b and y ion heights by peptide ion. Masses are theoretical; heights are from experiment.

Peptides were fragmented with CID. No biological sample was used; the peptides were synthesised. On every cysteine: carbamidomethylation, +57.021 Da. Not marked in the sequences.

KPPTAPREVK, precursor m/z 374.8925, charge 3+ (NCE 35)
147.11   0.021 "y1"
226.15   0.021 "b2"
246.18   0.084 "y2"
296.68   0.063 "b6^2"
314.69   0.021 "y5^2"
350.21   0.011 "y6^2"
400.73   0.021 "y7^2"
424.26   0.032 "b4"
439.25   0.105 "b8^2"
449.26   0.274 "y8^2"
488.78   0.168 "b9^2"
495.29   0.011 "b5"
497.79   1.000 "y9^2"
531.32   0.168 "y4"

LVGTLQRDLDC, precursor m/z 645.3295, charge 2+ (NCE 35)
213.16   0.211 "b2"
270.18   0.053 "b3"
294.08   0.526 "y2"
371.23   0.158 "b4"
384.74   0.053 "b7^2"
407.16   0.105 "y3"
460.22   0.053 "y7^2"
484.31   0.211 "b5"
498.80   0.053 "b9^2"
522.19   0.263 "y4"
539.25   0.579 "y9^2"
556.31   0.631 "b10^2"
588.79   0.421 "y10^2"
612.37   0.895 "b6"
678.29   0.421 "y5"
768.47   0.211 "b7"
806.35   0.579 "y6"
883.50   0.158 "b8"
919.43   0.368 "y7"
996.58   0.947 "b9"
1020.48   0.105 "y8"
1077.50   1.000 "y9"
1111.61   0.790 "b10"

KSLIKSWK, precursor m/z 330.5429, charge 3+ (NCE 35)
147.11   0.060 "y1"
210.62   0.100 "y3^2"
216.13   0.010 "b2"
274.66   0.060 "y4^2"
285.70   0.020 "b5^2"
333.19   0.010 "y2"
387.75   0.130 "y6^2"
420.22   0.290 "y3"
422.26   0.070 "b7^2"
431.26   1.000 "y7^2"
442.30   0.060 "b4"
548.32   0.050 "y4"
570.40   0.010 "b5"
661.40   0.030 "y5"

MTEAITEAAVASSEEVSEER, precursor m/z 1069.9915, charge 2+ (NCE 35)
433.20   0.030 "y3"
520.24   0.140 "y4"
546.26   0.010 "b5"
611.28   0.010 "y11^2"
619.30   0.040 "y5"
647.31   0.020 "b6"
682.32   0.020 "y13^2"
748.35   0.060 "y6"
776.35   0.020 "b7"
797.37   0.020 "y15^2"
847.39   0.050 "b8"
877.39   0.100 "y7"
889.43   0.010 "y17^2"
918.42   0.090 "b9"
953.95   0.030 "y18^2"
964.42   0.190 "y8"
1004.47   0.020 "y19^2"
1017.49   0.190 "b10"
1051.45   1.000 "y9"
1088.53   0.070 "b11"
1122.49   0.480 "y10"
1175.56   0.080 "b12"
1221.56   0.150 "y11"
1292.60   0.150 "y12"
1363.63   0.070 "y13"
1492.68   0.030 "y14"
1520.68   0.040 "b15"
1593.72   0.070 "y15"
1619.75   0.110 "b16"
1706.81   0.040 "y16"
1964.86   0.030 "b19"

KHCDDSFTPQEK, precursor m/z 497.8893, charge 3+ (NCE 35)
147.11   0.021 "y1"
251.14   0.177 "y4^2"
266.16   0.052 "b2"
271.11   0.083 "b4^2"
276.16   0.115 "y2"
301.66   0.240 "y5^2"
328.63   0.375 "b5^2"
372.14   0.260 "b6^2"
375.20   0.104 "y6^2"
404.21   0.062 "y3"
418.71   0.052 "y7^2"
426.19   0.052 "b3"
445.68   0.583 "b7^2"
476.22   0.115 "y8^2"
501.27   0.365 "y4"
533.74   0.010 "y9^2"
541.22   0.073 "b4"
544.73   0.021 "b9^2"
602.31   1.000 "y5"
608.76   0.062 "b10^2"
613.75   0.146 "y10^2"
656.25   0.156 "b5"
673.28   0.448 "b11^2"
682.28   0.073 "y11^2"
743.28   0.198 "b6"
749.38   0.260 "y6"
836.41   0.167 "y7"
890.35   0.135 "b7"
951.44   0.042 "y8"
991.39   0.083 "b8"

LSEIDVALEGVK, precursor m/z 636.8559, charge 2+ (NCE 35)
201.12   0.050 "b2"
303.20   0.110 "y3"
330.17   0.170 "b3"
415.73   0.130 "y8^2"
432.25   0.180 "y4"
443.25   0.160 "b4"
536.80   0.080 "y10^2"
545.33   0.300 "y5"
558.28   0.150 "b5"
580.31   0.050 "y11^2"
616.37   0.650 "y6"
657.35   0.140 "b6"
715.43   0.310 "y7"
728.38   0.130 "b7"
830.46   1.000 "y8"
841.47   0.090 "b8"
943.55   0.480 "y9"
970.51   0.100 "b9"
1027.53   0.030 "b10"
1072.59   0.370 "y10"
1126.60   0.170 "b11"
1159.62   0.120 "y11"

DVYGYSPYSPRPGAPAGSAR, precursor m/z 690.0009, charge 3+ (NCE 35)
215.10   0.038 "b2"
333.19   0.058 "y3"
378.17   0.077 "b3"
435.19   0.115 "b4"
518.79   0.308 "y11^2"
558.30   0.058 "y6"
562.30   0.327 "y12^2"
598.25   0.212 "b5"
643.30   0.058 "b11^2"
735.88   1.000 "y15^2"
783.41   0.250 "y9"
817.41   0.442 "y16^2"
845.92   1.000 "y17^2"
927.45   0.962 "y18^2"
945.40   0.058 "b8"
1032.43   0.058 "b9"

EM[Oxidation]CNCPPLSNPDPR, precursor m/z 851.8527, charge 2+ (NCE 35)
272.17   0.440 "y2"
387.20   0.010 "y3"
437.12   0.010 "b3"
484.25   0.320 "y4"
551.16   0.030 "b4"
598.29   0.500 "y5"
633.80   0.020 "y11^2"
685.33   0.500 "y6"
711.19   0.190 "b5"
713.81   0.050 "y12^2"
787.33   0.020 "y13^2"
798.41   0.040 "y7"
808.24   0.030 "b6"
895.46   0.070 "y8"
992.52   1.000 "y9"
1018.38   0.130 "b8"
1105.41   0.150 "b9"
1152.55   0.110 "y10"
1219.45   0.160 "b10"
1266.59   0.030 "y11"
1426.62   0.030 "y12"
1431.53   0.290 "b12"